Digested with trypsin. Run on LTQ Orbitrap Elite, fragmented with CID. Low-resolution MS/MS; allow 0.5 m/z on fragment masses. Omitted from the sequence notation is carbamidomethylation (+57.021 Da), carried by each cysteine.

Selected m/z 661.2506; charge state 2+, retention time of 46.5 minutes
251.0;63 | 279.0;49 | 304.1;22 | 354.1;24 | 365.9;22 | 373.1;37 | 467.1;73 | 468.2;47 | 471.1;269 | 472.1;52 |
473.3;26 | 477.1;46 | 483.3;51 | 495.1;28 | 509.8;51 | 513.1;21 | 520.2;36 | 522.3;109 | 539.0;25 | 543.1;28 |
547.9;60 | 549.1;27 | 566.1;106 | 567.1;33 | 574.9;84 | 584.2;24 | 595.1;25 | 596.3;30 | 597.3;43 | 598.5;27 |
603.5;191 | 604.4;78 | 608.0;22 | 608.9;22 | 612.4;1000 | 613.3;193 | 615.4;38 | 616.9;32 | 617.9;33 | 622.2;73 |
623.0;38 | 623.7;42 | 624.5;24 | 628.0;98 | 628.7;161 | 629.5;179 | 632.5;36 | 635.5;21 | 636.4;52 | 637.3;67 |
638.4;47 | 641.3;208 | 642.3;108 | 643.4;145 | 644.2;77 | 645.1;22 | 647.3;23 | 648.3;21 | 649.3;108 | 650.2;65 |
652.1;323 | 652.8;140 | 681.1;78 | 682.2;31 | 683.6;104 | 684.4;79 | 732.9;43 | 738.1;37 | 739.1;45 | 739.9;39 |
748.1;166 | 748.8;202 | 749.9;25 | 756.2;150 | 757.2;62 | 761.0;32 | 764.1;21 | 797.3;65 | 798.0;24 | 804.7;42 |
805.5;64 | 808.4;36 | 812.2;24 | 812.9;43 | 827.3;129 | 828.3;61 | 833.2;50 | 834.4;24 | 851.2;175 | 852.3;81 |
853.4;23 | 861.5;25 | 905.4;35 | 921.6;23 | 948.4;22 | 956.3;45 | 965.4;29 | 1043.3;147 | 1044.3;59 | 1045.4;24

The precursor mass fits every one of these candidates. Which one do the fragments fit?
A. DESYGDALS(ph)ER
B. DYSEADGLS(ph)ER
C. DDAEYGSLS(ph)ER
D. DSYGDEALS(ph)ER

The peptide is DYSEADGLS(ph)ER (B).

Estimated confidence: very strong, 99%
Fragment annotation:
612.4,p-H3PO4++
652.1,p-H2O++
471.1,y3
641.3,y5
851.2,b8
756.2,y6
1043.3,y9
827.3,y7
522.3,y9++
642.3,y5 iso1
566.1,b5
852.3,b8 iso1
681.1,b6
467.1,a4
251.0,a2
757.2,y6 iso1
828.3,y7 iso1
1044.3,y9 iso1
472.1,y3 iso1
833.2,b8-H2O
279.0,b2
477.1,b4-H2O
956.3,y8
373.1,y3-H3PO4
682.2,b6 iso1
495.1,b4
543.1,y5-H3PO4
834.4,b8-H2O iso1
584.2,y4
304.1,y2